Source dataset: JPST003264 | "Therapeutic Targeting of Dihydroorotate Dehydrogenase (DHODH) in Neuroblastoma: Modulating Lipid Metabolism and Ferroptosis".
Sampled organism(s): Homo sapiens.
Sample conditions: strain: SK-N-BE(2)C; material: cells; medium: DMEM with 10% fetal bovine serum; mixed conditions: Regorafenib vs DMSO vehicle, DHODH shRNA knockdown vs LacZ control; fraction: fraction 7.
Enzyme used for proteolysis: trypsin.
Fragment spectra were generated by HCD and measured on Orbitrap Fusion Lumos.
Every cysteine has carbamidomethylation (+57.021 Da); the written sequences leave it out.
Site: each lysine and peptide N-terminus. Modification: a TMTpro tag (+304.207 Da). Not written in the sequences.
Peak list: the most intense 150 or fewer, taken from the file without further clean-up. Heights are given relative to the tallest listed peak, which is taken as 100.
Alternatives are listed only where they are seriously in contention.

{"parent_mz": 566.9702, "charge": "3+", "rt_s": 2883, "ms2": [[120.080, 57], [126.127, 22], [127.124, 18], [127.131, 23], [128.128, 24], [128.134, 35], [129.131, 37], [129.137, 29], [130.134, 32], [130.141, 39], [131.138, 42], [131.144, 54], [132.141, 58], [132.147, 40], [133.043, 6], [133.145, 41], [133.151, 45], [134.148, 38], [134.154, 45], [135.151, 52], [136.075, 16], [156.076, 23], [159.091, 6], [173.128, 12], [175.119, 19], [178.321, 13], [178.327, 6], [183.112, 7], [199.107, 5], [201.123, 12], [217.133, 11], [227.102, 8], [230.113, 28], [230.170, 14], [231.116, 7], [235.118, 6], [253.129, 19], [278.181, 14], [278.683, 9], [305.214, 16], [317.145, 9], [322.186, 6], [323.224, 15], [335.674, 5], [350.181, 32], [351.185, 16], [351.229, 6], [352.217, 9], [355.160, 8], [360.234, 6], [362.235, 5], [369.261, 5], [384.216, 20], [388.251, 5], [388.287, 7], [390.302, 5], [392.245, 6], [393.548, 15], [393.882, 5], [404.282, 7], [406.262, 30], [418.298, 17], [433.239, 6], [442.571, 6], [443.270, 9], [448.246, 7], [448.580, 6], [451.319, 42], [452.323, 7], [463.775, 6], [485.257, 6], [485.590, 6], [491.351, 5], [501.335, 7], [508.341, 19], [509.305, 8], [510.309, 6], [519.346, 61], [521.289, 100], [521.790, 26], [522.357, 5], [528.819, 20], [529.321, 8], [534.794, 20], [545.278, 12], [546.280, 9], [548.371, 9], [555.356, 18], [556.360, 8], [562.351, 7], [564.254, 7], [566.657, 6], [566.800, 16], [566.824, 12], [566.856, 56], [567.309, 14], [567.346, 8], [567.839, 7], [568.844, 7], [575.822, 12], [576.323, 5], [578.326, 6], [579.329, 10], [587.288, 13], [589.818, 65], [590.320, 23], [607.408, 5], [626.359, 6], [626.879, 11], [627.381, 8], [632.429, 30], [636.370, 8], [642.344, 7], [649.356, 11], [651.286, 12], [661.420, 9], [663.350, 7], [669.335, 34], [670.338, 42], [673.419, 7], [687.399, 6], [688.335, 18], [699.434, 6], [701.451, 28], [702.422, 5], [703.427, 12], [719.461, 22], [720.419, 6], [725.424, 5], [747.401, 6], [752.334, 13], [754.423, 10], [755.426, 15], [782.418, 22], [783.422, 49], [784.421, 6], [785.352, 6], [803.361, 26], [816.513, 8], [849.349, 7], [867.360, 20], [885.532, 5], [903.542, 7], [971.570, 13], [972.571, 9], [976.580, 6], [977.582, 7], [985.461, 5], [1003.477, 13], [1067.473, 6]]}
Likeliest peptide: TIISLDTSQM(ox)NR [0.99]
Mods: oxidation on M10; Chemical formula: C64[13C]7H124N18[15N]2O25S; Calculated mass: 1697.8943 Da; Precursor mass error: -3.2 ppm; Intensity explained: 41%; Cleavages seen: 9 of 11; Stretches of unproven order: Q9-N11
Peak identities: 126.127 reporter ion; 127.124 reporter ion; 127.131 reporter ion; 128.128 reporter ion; 128.134 reporter ion; 129.131 reporter ion; 129.137 reporter ion; 130.134 reporter ion; 130.141 reporter ion; 131.138 reporter ion; 131.144 reporter ion; 132.141 reporter ion; 132.147 reporter ion; 133.145 reporter ion; 133.151 reporter ion; 134.148 reporter ion; 134.154 reporter ion; 135.151 reporter ion; 175.119 y1; 305.214 tag ion; 317.145 y5-H2O^2+; 406.262 b1; 491.351 a2; 501.335 b2-H2O; 519.346 b2; 564.254 y4; 587.288 y5-CH4SO; 632.429 b3; 651.286 y5; 688.335 y6-CH4SO; 701.451 b4-H2O; 719.461 b4; 752.334 y6; 803.361 y7-CH4SO; 849.349 y7-H2O; 867.360 y7; 1003.477 y9-CH4SO; 1067.473 y9